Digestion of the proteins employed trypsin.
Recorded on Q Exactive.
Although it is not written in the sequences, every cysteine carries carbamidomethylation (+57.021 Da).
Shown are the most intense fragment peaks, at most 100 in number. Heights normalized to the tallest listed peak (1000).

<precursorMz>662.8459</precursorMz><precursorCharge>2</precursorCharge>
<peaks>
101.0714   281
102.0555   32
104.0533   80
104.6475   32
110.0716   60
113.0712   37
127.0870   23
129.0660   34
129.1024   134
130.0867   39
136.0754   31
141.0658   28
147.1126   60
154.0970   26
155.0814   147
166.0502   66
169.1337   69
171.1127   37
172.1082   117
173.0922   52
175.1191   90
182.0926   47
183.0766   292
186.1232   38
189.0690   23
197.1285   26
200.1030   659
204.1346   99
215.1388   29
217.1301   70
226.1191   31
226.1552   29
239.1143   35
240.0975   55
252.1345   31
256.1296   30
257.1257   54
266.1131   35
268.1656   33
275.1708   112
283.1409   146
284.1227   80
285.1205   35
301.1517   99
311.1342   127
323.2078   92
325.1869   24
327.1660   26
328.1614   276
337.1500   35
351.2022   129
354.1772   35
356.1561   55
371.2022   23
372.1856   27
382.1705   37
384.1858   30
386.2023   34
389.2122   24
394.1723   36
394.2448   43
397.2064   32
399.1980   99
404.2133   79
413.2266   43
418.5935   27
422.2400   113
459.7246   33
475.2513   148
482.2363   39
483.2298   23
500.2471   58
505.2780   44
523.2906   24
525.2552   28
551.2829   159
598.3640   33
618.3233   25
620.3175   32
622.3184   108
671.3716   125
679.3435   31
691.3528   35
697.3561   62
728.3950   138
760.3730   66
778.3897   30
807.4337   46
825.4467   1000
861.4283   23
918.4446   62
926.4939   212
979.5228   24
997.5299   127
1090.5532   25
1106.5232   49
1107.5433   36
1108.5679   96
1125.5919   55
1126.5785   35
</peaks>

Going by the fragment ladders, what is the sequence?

Converting the precursor at m/z 662.8459 (2+) to neutral mass gives 1323.677 Da.

y ladder from the C-terminus, baseline water + proton = 19.018:
y1 147.1126: +128.0948 = K
y2 204.1346: +57.0220 = G
y3 275.1708: +71.0362 = A
y4 404.2133: +129.0425 = E
y5 475.2513: +71.0380 = A
y7 671.3716: +196.1203 = a gap consistent with P + V
y8 728.3950: +57.0234 = G
y9 825.4467: +97.0517 = P
y10 926.4939: +101.0472 = T
y11 997.5299: +71.0360 = A
y12 1125.5919: +128.0620 = Q
Gap between the last y ion and the whole peptide (MH+): 199.09 = a gap consistent with A + Q

From the N-terminus, the b series, with one proton (1.007) as its origin:
b2 200.1030: +199.0957 = a gap consistent with A + Q
b3 328.1614: +128.0584 = Q
b4 399.1980: +71.0366 = A
b5 500.2471: +101.0491 = T

These singly charged ions give only part of the sequence: (199.0957 Da)QATPG(196.1203 Da)AEAGK.

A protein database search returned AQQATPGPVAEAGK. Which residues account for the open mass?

199.0957: AQ, 199.096 by calculation
196.1203: PV, 196.121 by calculation
Its calculated mass is 1323.678 Da, and the precursor gives 1323.677.

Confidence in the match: 99%
Fragment annotation: y1 at 147.11 | y2 at 204.13 | y3 at 275.17 | y4 at 404.21 | y5 at 475.25 | y7 at 671.37 | y8 at 728.40 | y9 at 825.45 | y9++ at 413.23 | y10 at 926.49 | y11 at 997.53 | y12 at 1125.59 | b2 at 200.10 | b3 at 328.16 | b4 at 399.20 | b5 at 500.25 | y1-H2O at 129.10 | y1-NH3 at 130.09 | y2-H2O at 186.12 | y4-H2O at 386.20 | y9-H2O at 807.43 | y11-H2O at 979.52 | y12-NH3 at 1108.57 | y13-H2O++ at 618.32 | b2-H2O at 182.09 | b2-NH3 at 183.08 | b3-NH3 at 311.13 | b4-NH3 at 382.17 | b5-H2O at 482.24 | a2 at 172.11 | a4 at 371.20 | internal PG-CO at 127.09 | internal AG at 129.07 | internal PG at 155.08 | internal PV-CO at 169.13 | internal VA at 171.11 | internal AT at 173.09 | internal PV at 197.13 | internal PGP at 252.13 | internal TPG at 256.13 | internal QQ at 257.13 | internal PVA at 268.17 | internal QAT-H2O at 283.14 | internal QAT at 301.15 | internal GPVA at 325.19 | internal ATPG at 327.17 | internal PGPV at 351.20 | internal PVAE at 397.21 | internal PGPVA at 422.24 | internal PGPVAE at 551.28 | Imm-Q at 101.07 | Imm-E at 102.06